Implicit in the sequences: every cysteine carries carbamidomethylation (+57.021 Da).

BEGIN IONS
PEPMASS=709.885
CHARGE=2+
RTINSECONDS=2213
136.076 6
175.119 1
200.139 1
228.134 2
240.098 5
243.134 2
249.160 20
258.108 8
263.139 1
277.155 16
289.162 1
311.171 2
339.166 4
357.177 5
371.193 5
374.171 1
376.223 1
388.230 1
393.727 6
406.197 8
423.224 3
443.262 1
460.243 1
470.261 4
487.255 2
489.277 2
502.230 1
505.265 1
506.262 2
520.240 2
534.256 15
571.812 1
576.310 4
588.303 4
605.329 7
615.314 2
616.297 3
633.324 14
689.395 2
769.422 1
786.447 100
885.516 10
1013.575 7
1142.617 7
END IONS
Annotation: y1 +R at 175.12, y2 +N at 289.16, y3 +V at 388.23, y4 +T at 489.28, y5 +S at 576.31, y6 +L at 689.40, y7 +P at 786.45, y7^2+ at 393.73, y8 +V at 885.52, y8^2+ at 443.26, y9 +Q at 1013.58, y10 +E at 1142.62, y10^2+ at 571.81, b2 +YL at 277.16, b3 +E at 406.20, b4 +Q at 534.26, b5 +V at 633.32, y7-NH3 at 769.42, b5-H2O at 615.31, b5-NH3 at 616.30, a2 at 249.16, a4 at 506.26, a5 at 605.33, internal QV-CO at 200.14, internal QV at 228.13, internal EQ-H2O at 240.10, internal LE at 243.13, internal EQ at 258.11, internal EQV-H2O at 339.17, internal EQV at 357.18, internal LEQ at 371.19, internal LEQV at 470.26, Imm-Y at 136.08
Possible sequences: {"YLEQVPLSTVNR": "firm"}
Mods: none
Formula: C63H103N17O20
Monoisotopic mass: 1417.7565 Da
Explained intensity: 93%
Order not fixed by the main ion series: Y1-L2

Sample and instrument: Sample details: run type: standard. Fragmented using HCD. The sample consists of synthetic peptides.